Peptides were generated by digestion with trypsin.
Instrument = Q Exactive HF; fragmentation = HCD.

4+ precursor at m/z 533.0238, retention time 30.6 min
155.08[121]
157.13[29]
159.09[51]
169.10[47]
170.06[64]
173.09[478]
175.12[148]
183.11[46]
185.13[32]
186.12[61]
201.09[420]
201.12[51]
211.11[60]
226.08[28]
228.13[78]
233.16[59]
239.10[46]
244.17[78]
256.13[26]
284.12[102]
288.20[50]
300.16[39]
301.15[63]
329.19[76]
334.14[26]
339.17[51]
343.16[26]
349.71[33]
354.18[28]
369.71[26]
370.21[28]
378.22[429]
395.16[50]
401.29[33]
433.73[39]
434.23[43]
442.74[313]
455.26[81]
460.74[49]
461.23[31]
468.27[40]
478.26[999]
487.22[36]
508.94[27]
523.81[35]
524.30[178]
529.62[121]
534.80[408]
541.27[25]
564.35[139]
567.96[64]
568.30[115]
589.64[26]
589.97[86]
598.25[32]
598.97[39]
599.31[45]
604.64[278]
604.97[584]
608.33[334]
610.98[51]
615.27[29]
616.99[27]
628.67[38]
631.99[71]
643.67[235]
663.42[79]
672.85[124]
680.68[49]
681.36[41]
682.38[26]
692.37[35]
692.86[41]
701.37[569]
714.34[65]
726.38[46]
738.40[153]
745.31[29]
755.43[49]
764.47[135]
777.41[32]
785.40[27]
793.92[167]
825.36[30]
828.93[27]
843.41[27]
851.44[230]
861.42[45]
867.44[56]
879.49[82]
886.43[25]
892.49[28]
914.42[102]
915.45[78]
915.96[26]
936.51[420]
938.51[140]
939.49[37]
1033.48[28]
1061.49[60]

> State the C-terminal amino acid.
It is arginine (R).

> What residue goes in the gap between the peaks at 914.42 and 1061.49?
A difference of 147.07 is observed; it matches phenylalanine (F), residue mass 147.07.

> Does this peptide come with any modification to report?
Yes. What should be reported: carbamidomethylation on K6.

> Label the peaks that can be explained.
int GP = 155.08, int LA-CO = 157.13, a2 = 173.09, y1 = 175.12, int LA = 185.13, b2 = 201.09, int VQ = 228.13, b3 = 300.16, int DK(+57.02) = 301.15, y3 = 329.19, int GEF = 334.14, int VQD = 343.16, y7++ = 349.71, y8-NH3++ = 369.71, y8++ = 378.22, y9-H2O++ = 433.73, y9-H2O++ isotope = 434.23, y9++ = 442.74, y4-NH3 = 468.27, y10++ = 478.26, int DK(+57.02)GE = 487.22, y15+++ = 529.62, y11++ = 534.80, y16+++ = 567.96, y16+++ isotope = 568.30, y12++ = 608.33, y18+++ = 643.67, y13++ = 672.85, y14-H2O++ = 692.37, y14++ = 701.37, y8-NH3 = 738.40, y8 = 755.43, y15++ = 793.92, y16++ = 851.44, y9-NH3 = 867.44, a8 = 886.43, b8 = 914.42, b9 = 1061.49

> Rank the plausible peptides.
1. AEVQDK(+57.02)GEFLAEGGGVRGPR: 0.85
2. something else: 0.15

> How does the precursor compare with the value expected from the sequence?
By calculation the m/z is 533.0238, which means an error of 0.0 ppm.

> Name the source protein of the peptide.
Fibrinogen alpha chain (A0A8D1JIP8), residues 20 to 39; number of other genes with the same peptide: 15.

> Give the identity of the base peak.
m/z 478.26: y10++, the last 10 residues (AEGGGVRGPR), charge 2+.

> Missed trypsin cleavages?
The missed-cleavage count is 1, with no cut after R17.